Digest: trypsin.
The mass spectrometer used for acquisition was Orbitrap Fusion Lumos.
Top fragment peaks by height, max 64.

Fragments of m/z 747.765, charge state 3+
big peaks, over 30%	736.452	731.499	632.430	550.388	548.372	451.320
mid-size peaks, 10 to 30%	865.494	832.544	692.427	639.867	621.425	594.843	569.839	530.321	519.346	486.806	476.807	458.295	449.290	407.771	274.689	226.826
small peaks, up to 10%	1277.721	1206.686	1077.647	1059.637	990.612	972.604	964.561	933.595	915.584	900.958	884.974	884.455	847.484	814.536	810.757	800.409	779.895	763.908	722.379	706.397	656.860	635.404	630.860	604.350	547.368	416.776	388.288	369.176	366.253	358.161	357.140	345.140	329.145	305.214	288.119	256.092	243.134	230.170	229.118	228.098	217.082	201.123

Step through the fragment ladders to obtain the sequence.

Charge 3+ and m/z 747.765 put the neutral mass of the precursor at 2240.273 Da.

y series, C-terminal end first, starting from the mass of water plus a proton (19.018):
y1 451.320: +432.302 = K(+304.21)
y2 550.388: +99.068 = V
y3 621.425: +71.037 = A
y4 736.452: +115.027 = perhaps D
y5 865.494: +129.042 = E
y6 964.561: +99.067 = V
Difference between MH+ and the last y ion: 1276.72 = an unread stretch

The b-ion series, read from the N-terminus, with a start of 1.007 (one proton):
b2 519.346: +518.339 = a gap that may be L/I + T, after taking off the terminal +304.21 (this step gives no order)
b3 632.430: +113.084 = L/I
b4 731.499: +99.069 = V
b5 832.544: +101.045 = T
b6 933.595: +101.051 = T
b7 990.612: +57.017 = G
b8 1077.647: +87.035 = S
b9 1206.686: +129.039 = E
b10 1277.721: +71.035 = A

So far the sequence reads <gap 518.339>LVTTGSEAVE<gap 115.027>AVK[TMTpro], with masses in place of the unread parts. Mass does not tell L from I, so L stands for either.

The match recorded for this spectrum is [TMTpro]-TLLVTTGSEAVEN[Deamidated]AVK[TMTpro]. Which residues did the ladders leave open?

[TMTpro]-TL weighs 518.339, for the gap of 518.339.
N[Deamidated] weighs 115.027, for the gap of 115.027.
Peptide mass: 2240.276 Da (calculated).

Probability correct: 99%
Explained peaks: y1 +K[TMTpro] (451.32); y2 +V (550.39); y3 +A (621.43); y4 +N[Deamidated] (736.45); y5 +E (865.49); y6 +V (964.56); b2 +[TMTpro]-TL (519.35); b3 +L (632.43); b4 +V (731.50); b5 +T (832.54); b6 +T (933.60); b7 +G (990.61); b8 +S (1077.65); b9 +E (1206.69); b10 +A (1277.72); y5-H2O (847.48); b5-H2O (814.54); b6-H2O (915.58); b7-H2O (972.60); b8-H2O (1059.64); internal VT (201.12); internal SE (217.08); internal VE (229.12); internal SEA (288.12); internal GSEA (345.14); intact tag (305.21)